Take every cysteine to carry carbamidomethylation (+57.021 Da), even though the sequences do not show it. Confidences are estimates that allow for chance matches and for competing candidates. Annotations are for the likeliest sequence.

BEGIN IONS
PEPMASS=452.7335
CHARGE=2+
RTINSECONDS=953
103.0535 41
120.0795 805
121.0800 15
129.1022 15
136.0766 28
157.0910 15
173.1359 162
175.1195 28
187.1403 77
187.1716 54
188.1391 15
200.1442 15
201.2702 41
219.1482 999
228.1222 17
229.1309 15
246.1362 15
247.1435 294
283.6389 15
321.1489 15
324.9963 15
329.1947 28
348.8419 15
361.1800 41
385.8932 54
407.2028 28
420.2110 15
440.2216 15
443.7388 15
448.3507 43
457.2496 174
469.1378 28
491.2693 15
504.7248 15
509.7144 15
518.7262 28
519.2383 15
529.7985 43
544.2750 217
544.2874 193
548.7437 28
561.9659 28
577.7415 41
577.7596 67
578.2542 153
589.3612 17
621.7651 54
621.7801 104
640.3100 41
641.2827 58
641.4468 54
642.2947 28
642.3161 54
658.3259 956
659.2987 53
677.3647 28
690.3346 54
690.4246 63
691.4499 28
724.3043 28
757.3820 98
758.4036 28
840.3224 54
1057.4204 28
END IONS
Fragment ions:
- 120.0795: immonium F
- 121.0800: immonium F M+1
- 175.1195: y1
- 219.1482: a2
- 229.1309: y4 2+
- 247.1435: b2
- 321.1489: y6-NH3 2+
- 361.1800: b3
- 440.2216: y4-NH3
- 443.7388: prec-H2O 2+
- 457.2496: y4
- 544.2874: y5
- 640.3100: y6-H2O
- 641.2827: b6-H2O
- 642.2947: b6-NH3
- 658.3259: y6
- 659.2987: b6
- 757.3820: y7
Suggested sequence: FVNSPNAR, probability 99%
PTMs: none
Formula: C39H61N13O12
Precursor mass error: -4.2 ppm
Share of listed intensity explained: 66%
Backbone bonds with an ion: 6 of 7
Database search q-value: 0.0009
Species: Vitis vinifera

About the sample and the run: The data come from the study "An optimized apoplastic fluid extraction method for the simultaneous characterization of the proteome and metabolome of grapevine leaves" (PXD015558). The material is from Vitis vinifera. Apoplastic fluid from vacuum-infiltrated leaves; proteins precipitated with ammonium acetate in methanol, separated by 1D gel into two fractions, in-gel trypsin digestion; nanoLC425 Eksigent coupled to a TripleTOF 6600, search against NCBI Vitis vinifera. Sample details: material: leaf apoplastic fluid; extract: apoplastic proteins, methanol/ammonium acetate precipitated, in-gel trypsin digest. Digestion enzyme: trypsin. Tandem mass spectra were obtained on TripleTOF 6600.